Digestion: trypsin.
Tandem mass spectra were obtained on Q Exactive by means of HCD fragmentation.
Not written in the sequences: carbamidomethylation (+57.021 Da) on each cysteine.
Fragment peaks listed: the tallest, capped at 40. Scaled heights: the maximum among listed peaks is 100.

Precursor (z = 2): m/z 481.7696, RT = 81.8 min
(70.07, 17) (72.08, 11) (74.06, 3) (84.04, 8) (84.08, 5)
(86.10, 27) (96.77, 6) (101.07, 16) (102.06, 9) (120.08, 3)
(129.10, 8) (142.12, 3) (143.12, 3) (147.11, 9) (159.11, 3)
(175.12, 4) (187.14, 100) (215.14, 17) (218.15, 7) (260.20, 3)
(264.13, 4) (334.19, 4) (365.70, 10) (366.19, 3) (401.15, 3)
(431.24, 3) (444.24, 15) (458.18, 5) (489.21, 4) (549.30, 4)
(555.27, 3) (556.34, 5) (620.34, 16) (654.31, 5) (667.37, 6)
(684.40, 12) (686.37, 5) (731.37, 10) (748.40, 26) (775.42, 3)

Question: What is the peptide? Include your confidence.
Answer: TIQAM(ox)AALK - 99%

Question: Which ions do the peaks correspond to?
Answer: a(2) at 187.14, immonium L/I at 86.10, y(7) at 748.40, b(2) at 215.14, immonium Q at 101.07, y(6) at 620.34, y(7)-CH4SO at 684.40, y(7)-NH3 at 731.37, y(1) at 147.11, y(1)-H2O at 129.10, immonium Q-NH3 at 84.04, y(6)-CH4SO at 556.34, immonium K-NH3 at 84.08, y(5) at 549.30, y(8)^2 at 431.24, y(2) at 260.20, a(1) at 74.06

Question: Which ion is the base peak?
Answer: The identity of the m/z 187.14 peak is a(2): the first 2 residues (TI), charge 1+, minus CO.

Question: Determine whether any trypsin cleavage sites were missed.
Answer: None were missed.